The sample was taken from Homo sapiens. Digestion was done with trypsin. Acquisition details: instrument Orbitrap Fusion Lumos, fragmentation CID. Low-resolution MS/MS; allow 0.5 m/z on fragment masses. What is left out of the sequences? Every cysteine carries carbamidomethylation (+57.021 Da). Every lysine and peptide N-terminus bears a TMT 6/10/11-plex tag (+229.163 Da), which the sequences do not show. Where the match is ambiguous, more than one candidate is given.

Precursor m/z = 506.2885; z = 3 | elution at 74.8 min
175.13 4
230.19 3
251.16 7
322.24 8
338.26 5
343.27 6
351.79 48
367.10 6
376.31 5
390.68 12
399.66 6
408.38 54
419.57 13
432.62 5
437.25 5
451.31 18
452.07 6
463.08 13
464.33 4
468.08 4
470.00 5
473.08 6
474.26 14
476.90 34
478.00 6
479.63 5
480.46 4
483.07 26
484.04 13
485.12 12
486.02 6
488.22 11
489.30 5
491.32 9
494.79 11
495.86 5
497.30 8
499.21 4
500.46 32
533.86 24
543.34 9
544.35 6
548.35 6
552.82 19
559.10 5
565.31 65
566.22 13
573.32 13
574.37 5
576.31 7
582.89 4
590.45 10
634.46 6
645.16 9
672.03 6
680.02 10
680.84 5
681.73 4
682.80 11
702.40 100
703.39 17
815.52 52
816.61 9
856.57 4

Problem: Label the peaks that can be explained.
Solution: 175.13: y1 +R; 338.26: y2 +Y; 451.31: y3 +L; 565.31: y4 +N; 351.79: y5++ +H; 343.27: b1 +L; 474.26: b2 +M; 573.32: b3 +V; 476.90: b6++ +ELH; 533.86: b7++ +N; 590.45: b8++ +L; 672.03: b9++ +Y; 408.38: y6++ or b5++; 702.40: y5 or b4; 815.52: b5 or y6; 500.46: precursor-H2O+++; 566.22: y4 isotope; 574.37: b3 isotope

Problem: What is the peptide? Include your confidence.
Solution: LMVELHNLYR
Confidence: firm, 99%
Other contenders: nothing close

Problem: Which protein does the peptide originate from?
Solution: Peptidase inhibitor 16 (PI16, Q6UXB8), residues 35 to 44.